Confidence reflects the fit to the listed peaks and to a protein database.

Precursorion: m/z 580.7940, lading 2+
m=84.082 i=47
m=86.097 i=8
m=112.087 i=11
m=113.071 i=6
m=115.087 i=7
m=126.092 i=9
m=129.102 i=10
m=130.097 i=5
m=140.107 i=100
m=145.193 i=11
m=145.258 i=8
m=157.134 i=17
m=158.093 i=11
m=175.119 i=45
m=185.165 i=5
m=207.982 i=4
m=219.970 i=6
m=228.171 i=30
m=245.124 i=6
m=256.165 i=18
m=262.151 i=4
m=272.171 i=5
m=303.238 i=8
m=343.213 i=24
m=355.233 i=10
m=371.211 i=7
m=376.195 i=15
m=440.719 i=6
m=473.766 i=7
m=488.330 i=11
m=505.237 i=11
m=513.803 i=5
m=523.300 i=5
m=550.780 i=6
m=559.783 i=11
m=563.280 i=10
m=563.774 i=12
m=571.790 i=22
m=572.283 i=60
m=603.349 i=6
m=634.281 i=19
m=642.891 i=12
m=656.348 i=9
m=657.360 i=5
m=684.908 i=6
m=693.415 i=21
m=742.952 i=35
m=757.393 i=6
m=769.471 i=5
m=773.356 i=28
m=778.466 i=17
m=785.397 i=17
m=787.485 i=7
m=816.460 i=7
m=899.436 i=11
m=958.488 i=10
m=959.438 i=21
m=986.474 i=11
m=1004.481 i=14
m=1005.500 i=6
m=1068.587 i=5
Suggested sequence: K(+56.03)WREENSR
Estimated confidence: 80%
Competing matches: (+56.03)-KWREENSR, probability 10%
The fragments leave the site open.
From protein: ER membrane protein complex subunit 2 (EMC2, Q15006)
Taxon: Homo sapiens
Neutral mass: 1159.573 Da
Marked peaks (first sequence): {"precursor-NH3²⁺": 572.283, "y1": 175.119, "y6-NH3": 773.356, "a2": 343.213, "precursor-H2O²⁺": 571.790, "y7-NH3": 959.438, "y5": 634.281, "b5": 785.397, "a1": 157.134, "y3": 376.195, "y4": 505.237, "imm R-NH3": 112.087, "y1-NH3": 158.093, "b6": 899.436, "b7": 986.474, "b4": 656.348, "b2": 371.211, "y2-NH3": 245.124, "y2": 262.151}

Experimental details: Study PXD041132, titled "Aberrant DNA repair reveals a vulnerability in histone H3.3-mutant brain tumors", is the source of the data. This one is from Homo sapiens. Conditions of this sample: strain: U2OS; material: cells (histone gel bands from total extract). The protease used was trypsin. Instrument = Q Exactive HF; fragmentation = HCD.